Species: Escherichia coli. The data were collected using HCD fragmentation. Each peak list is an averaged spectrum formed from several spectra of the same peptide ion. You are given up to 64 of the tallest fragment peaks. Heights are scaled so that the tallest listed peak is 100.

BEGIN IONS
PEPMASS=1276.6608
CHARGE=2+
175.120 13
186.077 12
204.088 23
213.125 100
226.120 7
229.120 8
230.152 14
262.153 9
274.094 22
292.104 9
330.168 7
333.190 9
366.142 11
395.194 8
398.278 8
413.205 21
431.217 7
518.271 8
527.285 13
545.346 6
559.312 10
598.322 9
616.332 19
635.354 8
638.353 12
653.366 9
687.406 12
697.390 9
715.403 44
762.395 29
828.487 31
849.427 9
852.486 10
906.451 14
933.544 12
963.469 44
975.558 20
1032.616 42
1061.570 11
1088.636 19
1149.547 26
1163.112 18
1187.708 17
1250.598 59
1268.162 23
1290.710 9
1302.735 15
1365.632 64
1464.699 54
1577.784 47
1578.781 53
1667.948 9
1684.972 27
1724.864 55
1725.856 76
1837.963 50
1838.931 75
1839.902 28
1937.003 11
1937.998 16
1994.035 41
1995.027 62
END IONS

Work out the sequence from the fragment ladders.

Since the precursor at m/z 1276.6608 has charge 2+, its neutral mass is 2551.307 Da.

The y ladder begins at 19.018 (water plus a proton) and is read from the C-terminus:
y1 175.120: +156.102 = R
y2 262.153: +87.033 = S
y3 333.190: +71.037 = A
y5 518.271: +185.081 = perhaps A + N, or G + Q (order unknown)
y7 762.395: +244.124 = perhaps F + P, or L/I + M (order unknown)
y8 849.427: +87.032 = S
y9 906.451: +57.024 = G
y10 963.469: +57.018 = G
y11 1149.547: +186.078 = W
y12 1250.598: +101.051 = T
y13 1365.632: +115.034 = D
y14 1464.699: +99.067 = V
y15 1577.784: +113.085 = L/I
y16 1724.864: +147.080 = F
y18 1937.003: +212.139 = perhaps L/I + V (order unknown)
y19 1994.035: +57.032 = G
From the last y ion to the intact peptide (MH+): 558.28 = residues not identified by this step

The b series is read from the N-terminus and starts from a proton (1.007):
b2 229.120: +228.113 = perhaps D + L/I, or E + V, or M + P (order unknown)
b3 330.168: +101.048 = T
b4 431.217: +101.049 = T
b5 559.312: +128.095 = K
b6 616.332: +57.020 = G
b7 715.403: +99.071 = V
b8 828.487: +113.084 = L/I
b9 975.558: +147.071 = F
b10 1088.636: +113.078 = L/I
b11 1187.708: +99.072 = V
b12 1302.735: +115.027 = D

Putting the steps together: [gap 228.113]TTKGVLFLVDTWGGS[gap 244.124][gap 185.081]ASR. This is not a full sequence. I and L are not distinguished.

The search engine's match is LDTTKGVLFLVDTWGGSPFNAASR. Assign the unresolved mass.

228.113: LD, 228.111 by calculation
244.124: PF, 244.121 by calculation
185.081: NA, 185.080 by calculation
Total: 2551.307 Da calculated, 2551.307 Da from the precursor.

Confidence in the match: 0.99
Peak labels: y(1)+ (175.120) | y(2)+ (262.153) | y(3)+ (333.190) | y(5)+ (518.271) | y(7)+ (762.395) | y(8)+ (849.427) | y(9)+ (906.451) | y(10)+ (963.469) | y(11)+ (1149.547) | y(12)+ (1250.598) | y(13)+ (1365.632) | y(14)+ (1464.699) | y(15)+ (1577.784) | y(16)+ (1724.864) | y(18)+ (1937.003) | y(19)+ (1994.035) | y(20)++ (1061.570) | b(2)+ (229.120) | b(3)+ (330.168) | b(4)+ (431.217) | b(5)+ (559.312) | b(6)+ (616.332) | b(7)+ (715.403) | b(8)+ (828.487) | b(9)+ (975.558) | b(10)+ (1088.636) | b(11)+ (1187.708) | b(12)+ (1302.735) | b(4)-H2O+ (413.205) | b(6)-H2O+ (598.322) | b(7)-H2O+ (697.390) | a(7)+ (687.406) | p-NH3++ (1268.162) | internal-TK (230.152) | internal-KGVL (398.278) | y(15)+ 13C (1578.781) | y(16)+ 13C (1725.856) | y(18)+ 13C (1937.998) | y(19)+ 13C (1995.027)